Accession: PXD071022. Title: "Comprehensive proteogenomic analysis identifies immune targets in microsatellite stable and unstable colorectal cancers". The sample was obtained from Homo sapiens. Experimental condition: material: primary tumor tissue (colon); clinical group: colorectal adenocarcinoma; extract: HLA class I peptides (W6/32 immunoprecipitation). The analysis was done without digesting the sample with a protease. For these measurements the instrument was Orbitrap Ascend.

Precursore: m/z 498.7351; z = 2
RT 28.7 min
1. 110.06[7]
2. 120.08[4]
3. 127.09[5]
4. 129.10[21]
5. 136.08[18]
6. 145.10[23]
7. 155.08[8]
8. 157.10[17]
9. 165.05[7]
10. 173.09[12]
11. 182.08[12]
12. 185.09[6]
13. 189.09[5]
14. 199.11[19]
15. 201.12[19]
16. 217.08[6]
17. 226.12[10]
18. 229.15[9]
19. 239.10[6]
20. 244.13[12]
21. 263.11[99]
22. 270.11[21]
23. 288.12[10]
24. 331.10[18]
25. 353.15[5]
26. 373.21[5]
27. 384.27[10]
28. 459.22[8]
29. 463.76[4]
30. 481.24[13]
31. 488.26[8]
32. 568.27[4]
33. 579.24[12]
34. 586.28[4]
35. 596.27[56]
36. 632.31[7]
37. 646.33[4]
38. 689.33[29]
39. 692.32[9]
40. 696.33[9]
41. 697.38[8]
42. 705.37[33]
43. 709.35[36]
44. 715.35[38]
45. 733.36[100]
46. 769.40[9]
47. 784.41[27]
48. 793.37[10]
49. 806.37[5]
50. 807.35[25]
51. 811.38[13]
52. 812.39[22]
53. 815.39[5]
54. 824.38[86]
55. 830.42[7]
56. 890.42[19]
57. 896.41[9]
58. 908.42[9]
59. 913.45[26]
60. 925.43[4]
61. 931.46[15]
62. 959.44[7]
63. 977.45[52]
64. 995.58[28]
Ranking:
1. ATDIDKNGY - confident
Modified residues: none
Elemental formula: C42H65N11O17
Theoretical neutral mass: 995.4560 Da
Mass error: -0.3 ppm
Matched intensity: 32%
Cleavages seen: 8 of 8
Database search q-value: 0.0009
From protein: Integrin alpha-V (ITGAV, P06756)
Precursor neutral mass: 995.456 Da
Stretches of unproven order: none
Matched peaks: 136.08 [immonium Y], 145.10 [a2+], 155.08 [b2-H2O+], 173.09 [b2+], 182.08 [y1+], 239.10 [y2+], 270.11 [b3-H2O+], 288.12 [b3+], 353.15 [y3+], 481.24 [y4+], 579.24 [y5-NH3+], 596.27 [y5+], 692.32 [y6-NH3+], 709.35 [y6+], 806.37 [y7-H2O+], 807.35 [y7-NH3+], 815.39 [b8+], 824.38 [y7+], 925.43 [y8+]